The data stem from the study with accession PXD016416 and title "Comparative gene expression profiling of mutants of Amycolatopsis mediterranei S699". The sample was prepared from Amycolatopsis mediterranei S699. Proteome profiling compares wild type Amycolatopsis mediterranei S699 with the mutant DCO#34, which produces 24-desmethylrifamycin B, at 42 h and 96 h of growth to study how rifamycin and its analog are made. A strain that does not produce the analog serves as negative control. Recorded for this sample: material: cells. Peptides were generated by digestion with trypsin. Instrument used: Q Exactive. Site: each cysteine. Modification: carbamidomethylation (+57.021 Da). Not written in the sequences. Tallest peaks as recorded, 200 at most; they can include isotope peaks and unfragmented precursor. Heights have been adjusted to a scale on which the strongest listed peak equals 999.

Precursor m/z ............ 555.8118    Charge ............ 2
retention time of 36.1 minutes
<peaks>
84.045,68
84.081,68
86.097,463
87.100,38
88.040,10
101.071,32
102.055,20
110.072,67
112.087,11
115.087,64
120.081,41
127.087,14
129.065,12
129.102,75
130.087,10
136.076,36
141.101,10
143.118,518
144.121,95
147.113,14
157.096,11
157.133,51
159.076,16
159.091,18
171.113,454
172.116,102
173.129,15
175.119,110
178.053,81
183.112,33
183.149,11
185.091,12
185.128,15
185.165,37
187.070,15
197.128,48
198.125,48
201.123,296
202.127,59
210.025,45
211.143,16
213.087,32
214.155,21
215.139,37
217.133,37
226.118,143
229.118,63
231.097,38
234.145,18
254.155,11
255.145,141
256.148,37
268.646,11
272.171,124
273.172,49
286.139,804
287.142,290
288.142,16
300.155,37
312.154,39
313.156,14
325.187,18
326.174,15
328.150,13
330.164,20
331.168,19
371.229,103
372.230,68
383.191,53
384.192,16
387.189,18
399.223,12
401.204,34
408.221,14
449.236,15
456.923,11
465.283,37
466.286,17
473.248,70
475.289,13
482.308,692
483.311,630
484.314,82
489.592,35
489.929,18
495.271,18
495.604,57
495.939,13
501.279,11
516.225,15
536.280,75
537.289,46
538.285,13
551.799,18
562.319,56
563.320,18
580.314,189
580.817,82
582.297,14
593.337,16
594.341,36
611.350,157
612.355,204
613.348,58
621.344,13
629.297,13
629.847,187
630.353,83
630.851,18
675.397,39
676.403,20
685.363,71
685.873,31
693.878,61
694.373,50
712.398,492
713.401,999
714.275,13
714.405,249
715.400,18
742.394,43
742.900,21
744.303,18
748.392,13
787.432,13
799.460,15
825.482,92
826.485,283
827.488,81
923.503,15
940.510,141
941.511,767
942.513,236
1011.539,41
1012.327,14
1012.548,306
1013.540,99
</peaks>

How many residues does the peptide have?
10 residues.

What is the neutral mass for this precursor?
First m/z − 1.00728, then × 2: 1109.609 Da.

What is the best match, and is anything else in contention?
VADITEPLPR
Est. probability: 0.99

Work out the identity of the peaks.
84.045,immonium E-H2O
86.097,immonium L/I
87.100,immonium L/I isotope
88.040,immonium D
102.055,immonium E
112.087,immonium R-NH3
143.118,a2
144.121,a2 isotope
159.076,AD-CO internal
171.113,b2
172.116,b2 isotope
175.119,y1
183.149,PL-CO internal
187.070,AD internal
197.128,IT-H2O internal
201.123,DI-CO internal
202.127,DI-CO internal isotope
211.143,PL internal
213.087,TE-H2O internal
215.139,IT internal
229.118,DI internal
231.097,TE internal
255.145,y2-NH3
256.148,y2-NH3 isotope
272.171,y2
273.172,y2 isotope
286.139,b3
287.142,b3 isotope
300.155,ADI internal
312.154,DIT-H2O internal
313.156,DIT-H2O internal isotope
328.150,TEP internal
330.164,DIT internal
371.229,a4
399.223,b4
401.204,ADIT internal
465.283,y4-NH3
466.286,y4-NH3 isotope
482.308,y4
593.337,y5-H2O
611.350,y5
712.398,y6
825.482,y7
940.510,y8
1011.539,y9

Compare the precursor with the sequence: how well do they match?
With a calculated m/z of 555.8113, the error comes to +0.9 ppm.

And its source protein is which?
Aminopeptidase N (RAM_34975, A0A9R0P384), residues 561 to 570.

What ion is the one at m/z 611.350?
At m/z 611.350 the ion is y5, which denotes the last 5 residues (EPLPR), charge 1+.